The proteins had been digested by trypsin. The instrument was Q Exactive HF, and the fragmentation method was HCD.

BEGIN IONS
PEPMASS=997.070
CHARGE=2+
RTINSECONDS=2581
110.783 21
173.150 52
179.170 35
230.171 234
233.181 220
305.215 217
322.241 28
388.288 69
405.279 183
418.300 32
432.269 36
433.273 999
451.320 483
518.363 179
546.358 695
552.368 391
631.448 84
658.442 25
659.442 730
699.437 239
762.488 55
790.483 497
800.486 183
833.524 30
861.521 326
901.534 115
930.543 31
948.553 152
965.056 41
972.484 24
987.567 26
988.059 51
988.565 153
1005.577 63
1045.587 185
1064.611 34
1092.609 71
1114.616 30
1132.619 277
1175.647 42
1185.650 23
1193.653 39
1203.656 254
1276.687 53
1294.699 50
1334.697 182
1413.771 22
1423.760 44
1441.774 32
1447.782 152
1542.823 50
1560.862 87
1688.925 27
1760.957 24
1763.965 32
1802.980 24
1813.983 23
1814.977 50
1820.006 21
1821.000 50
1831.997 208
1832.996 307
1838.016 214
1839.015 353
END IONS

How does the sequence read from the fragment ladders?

Precursor record: m/z 997.070 | charge 2+ | neutral mass 1992.125 Da.

y ions read from the C-terminal end; the starting point is water plus a proton (19.018):
y1 451.320: +432.302 = K(+304.21)
y2 552.368: +101.048 = T
y3 699.437: +147.069 = F
y4 800.486: +101.049 = T
y5 901.534: +101.048 = T
y6 988.565: +87.031 = S
y7 1045.587: +57.022 = G
y8 1132.619: +87.032 = S
y9 1203.656: +71.037 = A
y10 1334.697: +131.041 = M
y11 1447.782: +113.085 = L/I
y12 1560.862: +113.080 = L/I
Interval from the last y ion to the full peptide (MH+): 432.27 = Q with the terminal +304.21

b series, N-terminal residue first, counted from a proton (1.007):
b1 433.273: +432.266 = Q with the terminal +304.21
b2 546.358: +113.085 = L/I
b3 659.442: +113.084 = L/I
b4 790.483: +131.041 = M
b5 861.521: +71.038 = A
b6 948.553: +87.032 = S
b7 1005.577: +57.024 = G
b8 1092.609: +87.032 = S
b9 1193.653: +101.044 = T
b10 1294.699: +101.046 = T
b11 1441.774: +147.075 = F
b12 1542.823: +101.049 = T
Delta mass, final b ion to full peptide (MH+ minus water): 432.30 = K(+304.21)

The peptide that matches is (+304.21)-QILMASGSTTFTK(+304.21), with a calculated mass of 1992.121 Da. These steps cannot tell L from I.

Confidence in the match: 0.99
Explained peaks: 451.320: y1 | 552.368: y2 | 699.437: y3 | 800.486: y4 | 901.534: y5 | 988.565: y6 | 1045.587: y7 | 1132.619: y8 | 1203.656: y9 | 1334.697: y10 | 1447.782: y11 | 1560.862: y12 | 433.273: b1 | 546.358: b2 | 659.442: b3 | 790.483: b4 | 861.521: b5 | 948.553: b6 | 1005.577: b7 | 1092.609: b8 | 1193.653: b9 | 1294.699: b10 | 1441.774: b11 | 1542.823: b12 | 1114.616: y8-H2O | 1185.650: y9-H2O | 930.543: b6-H2O | 987.567: b7-H2O | 1175.647: b9-H2O | 1276.687: b10-H2O | 1423.760: b11-H2O | 405.279: a1 | 518.363: a2 | 631.448: a3 | 762.488: a4 | 833.524: a5 | 1064.611: a8 | 1413.771: a11 | 988.059: precursor-H2O++ | 305.215: intact tag